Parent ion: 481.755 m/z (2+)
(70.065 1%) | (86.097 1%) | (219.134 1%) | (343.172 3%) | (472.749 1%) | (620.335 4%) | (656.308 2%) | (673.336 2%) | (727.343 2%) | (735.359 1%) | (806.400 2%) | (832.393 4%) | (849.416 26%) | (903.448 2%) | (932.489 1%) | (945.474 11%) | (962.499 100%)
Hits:
* RADSSRASL 90%
Molecular formula: C37H67N15O15
Calculated mass: 961.4941 Da
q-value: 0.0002
Protein's organism: Homo sapiens
Residues whose order the peaks leave open: S4-R6, S8-L9
Marked peaks:
- 219.13: y2
- 620.34: y6
- 735.36: y7
- 806.40: y8
- 343.17: b3
- 673.34: b6
- 656.31: b6-NH3
- 727.34: b7-NH3
- 472.75: prec-H2O(2+)
- 962.50: prec
- 86.10: imm(L/I)

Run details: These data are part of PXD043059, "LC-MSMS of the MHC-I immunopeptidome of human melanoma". This sample is of Homo sapiens origin. Sample conditions: extract: MHC class I immunoprecipitated peptides. Note that the peptides were measured with no protease digestion. For these measurements the instrument was orbitrap.